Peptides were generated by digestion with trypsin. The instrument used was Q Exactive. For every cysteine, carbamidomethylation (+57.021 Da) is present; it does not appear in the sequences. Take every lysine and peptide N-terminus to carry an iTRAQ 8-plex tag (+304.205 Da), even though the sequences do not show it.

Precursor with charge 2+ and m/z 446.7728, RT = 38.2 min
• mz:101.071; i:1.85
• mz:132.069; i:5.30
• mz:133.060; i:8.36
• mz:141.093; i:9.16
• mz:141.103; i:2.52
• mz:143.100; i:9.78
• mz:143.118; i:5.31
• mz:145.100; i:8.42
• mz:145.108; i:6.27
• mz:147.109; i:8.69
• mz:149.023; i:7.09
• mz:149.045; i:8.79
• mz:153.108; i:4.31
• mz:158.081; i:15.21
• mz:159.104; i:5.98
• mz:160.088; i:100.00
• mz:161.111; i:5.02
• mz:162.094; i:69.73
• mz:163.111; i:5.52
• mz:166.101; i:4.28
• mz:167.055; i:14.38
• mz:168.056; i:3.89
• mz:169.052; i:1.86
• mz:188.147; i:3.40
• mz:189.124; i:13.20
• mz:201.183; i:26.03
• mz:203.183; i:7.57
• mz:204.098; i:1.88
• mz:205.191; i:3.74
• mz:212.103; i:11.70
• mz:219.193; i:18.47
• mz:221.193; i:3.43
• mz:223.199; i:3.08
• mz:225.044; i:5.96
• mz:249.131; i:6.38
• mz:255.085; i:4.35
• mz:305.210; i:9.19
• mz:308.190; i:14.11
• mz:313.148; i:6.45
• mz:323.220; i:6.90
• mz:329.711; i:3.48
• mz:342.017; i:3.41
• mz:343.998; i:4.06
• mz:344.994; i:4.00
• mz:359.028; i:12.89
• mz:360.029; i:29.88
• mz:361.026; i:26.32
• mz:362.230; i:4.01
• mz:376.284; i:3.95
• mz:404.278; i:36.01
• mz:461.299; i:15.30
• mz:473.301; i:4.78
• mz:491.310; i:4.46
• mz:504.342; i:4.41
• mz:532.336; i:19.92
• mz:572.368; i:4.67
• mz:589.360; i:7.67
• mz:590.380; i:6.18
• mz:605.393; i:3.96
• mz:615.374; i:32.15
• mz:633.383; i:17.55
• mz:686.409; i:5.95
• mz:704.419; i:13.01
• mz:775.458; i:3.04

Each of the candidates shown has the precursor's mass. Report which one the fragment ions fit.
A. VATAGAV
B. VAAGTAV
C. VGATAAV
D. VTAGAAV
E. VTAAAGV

C, which is VGATAAV. Matched b and y ions stand at 4 for A, 4 for B, 7 for C, 5 for D and 2 for E.

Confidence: 98%
Fragment ions: y(2) = 189.12, intact tag = 305.21, a(1) = 376.28, b(1) = 404.28, b(2) = 461.30, a(3) = 504.34, b(3) = 532.34, a(4) = 605.39, b(4)-H2O = 615.37, b(4) = 633.38, b(5)-H2O = 686.41, b(5) = 704.42, b(6) = 775.46